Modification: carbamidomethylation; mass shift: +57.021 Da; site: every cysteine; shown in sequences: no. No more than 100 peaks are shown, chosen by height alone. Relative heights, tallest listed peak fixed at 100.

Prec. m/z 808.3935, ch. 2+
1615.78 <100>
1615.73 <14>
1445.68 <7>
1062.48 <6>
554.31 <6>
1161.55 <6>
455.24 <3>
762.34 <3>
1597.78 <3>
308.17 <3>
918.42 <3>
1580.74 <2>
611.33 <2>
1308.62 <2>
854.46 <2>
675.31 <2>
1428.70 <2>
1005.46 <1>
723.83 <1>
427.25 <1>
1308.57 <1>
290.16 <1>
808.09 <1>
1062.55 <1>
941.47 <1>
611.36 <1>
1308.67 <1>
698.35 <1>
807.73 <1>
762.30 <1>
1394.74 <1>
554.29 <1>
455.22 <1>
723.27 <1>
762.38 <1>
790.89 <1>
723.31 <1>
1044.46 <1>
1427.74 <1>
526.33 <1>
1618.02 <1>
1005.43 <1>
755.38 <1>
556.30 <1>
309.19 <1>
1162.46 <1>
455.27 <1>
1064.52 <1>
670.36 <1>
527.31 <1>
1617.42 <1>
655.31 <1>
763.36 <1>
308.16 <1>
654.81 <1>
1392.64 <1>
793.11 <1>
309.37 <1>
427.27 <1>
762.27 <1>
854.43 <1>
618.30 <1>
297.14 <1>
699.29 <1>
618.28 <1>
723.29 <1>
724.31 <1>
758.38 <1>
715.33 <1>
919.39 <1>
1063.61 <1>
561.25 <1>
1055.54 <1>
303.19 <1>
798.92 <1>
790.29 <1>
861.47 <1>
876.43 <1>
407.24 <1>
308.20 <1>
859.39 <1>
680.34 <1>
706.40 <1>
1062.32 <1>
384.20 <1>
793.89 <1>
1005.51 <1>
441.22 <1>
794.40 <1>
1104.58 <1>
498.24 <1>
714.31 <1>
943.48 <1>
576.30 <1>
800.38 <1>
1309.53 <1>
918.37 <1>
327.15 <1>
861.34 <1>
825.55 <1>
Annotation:
y7	675.31
y8	762.34
y10	918.42
y11	1005.46
y12	1062.48
y13	1161.55
y14	1308.62
y14++	654.81
y15	1445.68
b3	308.17
b4	455.24
b5	554.31
b6	611.33
b8	755.38
b9	854.46
b12	1055.54
y12-H2O	1044.46
b3-H2O	290.16
a4	427.25
precursor	1615.78
y14++ M+1	655.31
Possible identities:
1. GIHFVGSGVSGGEEGAR [almost certain, 99%]
Modifications: none | Molecular formula: C68H106N22O24 | Theoretical neutral mass: 1614.7750 Da | Precursor error: -1.6 ppm | Matched intensity: 76% | Backbone bonds with an ion: 10 of 16 | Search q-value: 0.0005 | Neutral mass: 1614.772 Da | Order not shown by the fragments: G1-I2, E13-R17

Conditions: The protease here was trypsin. Acquisition details: instrument autoflex, fragmentation CID.